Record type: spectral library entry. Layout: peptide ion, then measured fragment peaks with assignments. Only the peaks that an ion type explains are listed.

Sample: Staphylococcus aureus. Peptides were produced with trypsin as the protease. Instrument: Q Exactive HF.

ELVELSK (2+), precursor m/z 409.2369
60.0451; 3 "S immonium" | 72.0815; 100 "V immonium" | 84.0450; 29 "E-H2O immonium" | 84.0814; 50 "K-NH3 immonium" |
86.0970; 88 "L/I immonium" | 101.1079; 5 "K immonium" | 102.0555; 23 "a1" | 129.1025; 68 "y1-H2O" |
130.0865; 47 "y1-NH3" | 147.1130; 81 "y1" | 173.1287; 4 "int(LS-CO)" | 201.1236; 18 "int(LS)" |
215.1392; 42 "a2" | 216.1337; 13 "y2-H2O" | 225.1237; 9 "b2-H2O" | 229.1185; 24 "int(VE)" |
234.1450; 53 "y2" | 243.1344; 7 "b2" | 324.1923; 4 "b3-H2O" | 342.2012; 4 "b3" |
347.2289; 22 "y3" | 458.2608; 14 "y4-H2O" | 476.2718; 17 "y4" | 575.3400; 10 "y5"
Estimated probability: 0.98

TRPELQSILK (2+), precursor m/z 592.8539
84.0450; 12 "E-H2O immonium" | 84.0814; 34 "K-NH3 immonium" | 86.0970; 100 "L/I immonium" | 101.0714; 15 "Q immonium" |
129.1025; 37 "y1-H2O" | 130.0865; 35 "y1-NH3" | 147.1129; 41 "y1" | 173.1286; 8 "int(SI-CO)" |
201.1234; 5 "int(SI)" | 216.0980; 6 "int(QS)" | 227.1027; 5 "int(PE)" | 241.1296; 16 "b2-NH3" |
242.1859; 4 "y2-H2O" | 258.1564; 9 "b2" | 260.1971; 21 "y2" | 299.1715; 8 "b5++" |
363.2010; 9 "b6++" | 397.7119; 10 "b7-H2O++" | 406.7167; 9 "b7++" | 484.2516; 10 "b4" |
597.3354; 10 "b5" | 725.3939; 13 "b6" | 784.4321; 11 "a7" | 794.4152; 16 "b7-H2O" |
812.4262; 38 "b7" | 897.5151; 27 "a8" | 925.5104; 17 "b8" | 927.5502; 5 "y8" |
1010.6006; 10 "a9" | 1038.5940; 6 "b9"
Estimated probability: 0.99

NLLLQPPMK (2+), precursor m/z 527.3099
84.0450; 8 "Q-NH3 immonium" | 84.0813; 10 "K-NH3 immonium" | 86.0970; 100 "L/I immonium" | 87.0559; 5 "a1" |
101.0713; 7 "Q immonium" | 104.0533; 5 "M immonium" | 129.1024; 16 "y1-H2O" | 130.0866; 8 "y1-NH3" |
147.1131; 10 "y1" | 195.1128; 4 "int(PP)" | 199.1806; 8 "int(LL-CO)" | 200.1395; 51 "a2" |
211.1086; 2 "b2-NH3" | 227.1754; 4 "int(LL)" | 228.1343; 14 "b2" | 229.1008; 3 "int(PM)" |
242.1502; 4 "int(LQ)" | 326.1529; 3 "int(PPM)" | 341.2183; 8 "b3" | 375.2061; 14 "y3" |
454.2487; 3 "y4-H2O" | 472.2589; 54 "y4" | 583.2931; 5 "y5-NH3" | 713.4018; 4 "y6" |
826.4843; 5 "y7"
Estimated probability: 0.99

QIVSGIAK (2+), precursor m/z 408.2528
72.0815; 85 "V immonium" | 84.0450; 18 "Q-NH3 immonium" | 84.0814; 34 "K-NH3 immonium" | 86.0970; 100 "L/I immonium" |
101.0714; 17 "a1" | 101.1078; 3 "K immonium" | 129.1024; 52 "y1-H2O" | 130.0865; 31 "y1-NH3" |
143.1180; 7 "int(GI-CO)" | 147.1129; 52 "y1" | 159.1127; 4 "int(VS-CO)" | 171.1132; 4 "int(GI)" |
187.1078; 6 "int(VS)" | 200.1396; 44 "y2-H2O" | 201.1239; 4 "y2-NH3" | 214.1551; 27 "a2" |
218.1501; 51 "y2" | 224.1396; 20 "b2-H2O" | 225.1235; 4 "b2-NH3" | 226.1186; 11 "int(VSG-H2O)" |
242.1501; 5 "b2" | 244.1295; 9 "int(VSG)" | 258.1449; 15 "int(SGI)" | 323.2078; 6 "b3-H2O" |
324.1922; 3 "b3-NH3" | 329.1825; 10 "int(SGIA)" | 331.2340; 4 "y3" | 357.2134; 6 "int(IVSG)" |
388.2552; 15 "y4" | 399.2471; 5 "precursor-H2O++" | 410.2402; 3 "b4-H2O" | 467.2615; 22 "b5-H2O" |
475.2875; 39 "y5" | 574.3559; 19 "y6" | 580.3449; 5 "b6-H2O"
Estimated probability: 0.99